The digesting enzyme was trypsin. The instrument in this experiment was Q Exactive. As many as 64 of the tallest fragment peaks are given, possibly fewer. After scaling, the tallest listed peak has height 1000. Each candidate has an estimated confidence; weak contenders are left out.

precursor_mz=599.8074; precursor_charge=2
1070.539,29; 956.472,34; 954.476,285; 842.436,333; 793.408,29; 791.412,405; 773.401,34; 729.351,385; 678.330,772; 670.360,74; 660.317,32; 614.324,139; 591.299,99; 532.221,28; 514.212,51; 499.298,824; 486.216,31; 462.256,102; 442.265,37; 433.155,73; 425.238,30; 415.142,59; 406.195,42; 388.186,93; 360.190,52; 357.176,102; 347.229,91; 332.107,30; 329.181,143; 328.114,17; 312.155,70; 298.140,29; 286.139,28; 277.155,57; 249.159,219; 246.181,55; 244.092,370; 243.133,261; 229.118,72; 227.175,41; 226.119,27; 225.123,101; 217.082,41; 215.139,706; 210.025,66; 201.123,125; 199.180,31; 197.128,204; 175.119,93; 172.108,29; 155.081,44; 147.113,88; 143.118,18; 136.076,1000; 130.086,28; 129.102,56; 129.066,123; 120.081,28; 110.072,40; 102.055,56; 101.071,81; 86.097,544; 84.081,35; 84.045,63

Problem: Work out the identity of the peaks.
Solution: {"y1": 175.12, "y4": 499.30, "y5": 614.32, "y6": 729.35, "y7": 842.44, "y9": 1070.54, "b2": 129.07, "b3": 244.09, "b4": 357.18, "a2": 101.07, "a4": 329.18, "int. DDP": 328.11, "immonium Q-NH3": 84.05, "immonium L/I": 86.10}

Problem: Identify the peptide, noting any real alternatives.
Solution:
#1 GADLLDDPQVR: 99%
Probable second peptide in the scan: ELYLSEDTVK, 2+, precursor 598.81. Ions: y1 147.11, b2 243.13, y2 246.18, y3 347.23, b3 406.20, y4 462.26, y5 591.30, y6 678.33, y7 791.41, y8 954.48